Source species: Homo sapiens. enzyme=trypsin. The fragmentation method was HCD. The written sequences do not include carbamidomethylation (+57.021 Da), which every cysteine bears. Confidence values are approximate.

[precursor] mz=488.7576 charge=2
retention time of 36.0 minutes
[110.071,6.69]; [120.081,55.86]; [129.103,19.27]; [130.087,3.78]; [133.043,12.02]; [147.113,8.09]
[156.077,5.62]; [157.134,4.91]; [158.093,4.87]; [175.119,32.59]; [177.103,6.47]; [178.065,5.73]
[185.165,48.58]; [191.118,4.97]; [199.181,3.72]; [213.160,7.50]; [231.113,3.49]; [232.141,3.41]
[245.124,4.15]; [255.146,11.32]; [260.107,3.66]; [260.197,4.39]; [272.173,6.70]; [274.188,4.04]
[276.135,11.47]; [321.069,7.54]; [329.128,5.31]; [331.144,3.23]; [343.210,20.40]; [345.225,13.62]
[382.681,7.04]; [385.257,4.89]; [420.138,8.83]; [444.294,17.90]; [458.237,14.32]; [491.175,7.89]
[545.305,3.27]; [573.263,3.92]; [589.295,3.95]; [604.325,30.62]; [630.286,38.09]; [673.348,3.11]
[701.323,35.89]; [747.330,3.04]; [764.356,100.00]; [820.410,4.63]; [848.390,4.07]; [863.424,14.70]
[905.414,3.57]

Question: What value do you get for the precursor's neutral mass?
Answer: 975.501 Da, the result of (m/z minus 1.00728) times 2.

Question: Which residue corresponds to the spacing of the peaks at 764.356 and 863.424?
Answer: The step is 99.068; valine (V) has residue mass 99.068 and matches it.

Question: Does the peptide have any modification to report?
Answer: The answer is no.

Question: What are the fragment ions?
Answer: 175.119 y1 | 274.188 y2 | 345.225 y3 | 444.294 y4 | 604.325 y5 | 764.356 y6 | 382.681 y6^2+ | 863.424 y7 | 213.160 b2 | 158.093 y1-NH3 | 747.330 y6-NH3 | 185.165 a2 | 260.107 VC internal | 321.069 CC internal | 331.144 CVA internal | 420.138 VCC internal | 491.175 CCVA internal | 133.043 immonium C(cam)

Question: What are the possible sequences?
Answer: LVCCVAVR - 0.99

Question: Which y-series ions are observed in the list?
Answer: y1, y2, y3, y4, y5, y6 and y7.

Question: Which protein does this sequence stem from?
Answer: Neurobeachin (NBEA, Q8NFP9), residues 1474 to 1481.

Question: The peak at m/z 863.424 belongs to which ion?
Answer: It is y7 at m/z 863.424: the last 7 residues (VCCVAVR), charge 1+.

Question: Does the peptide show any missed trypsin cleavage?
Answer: There are none.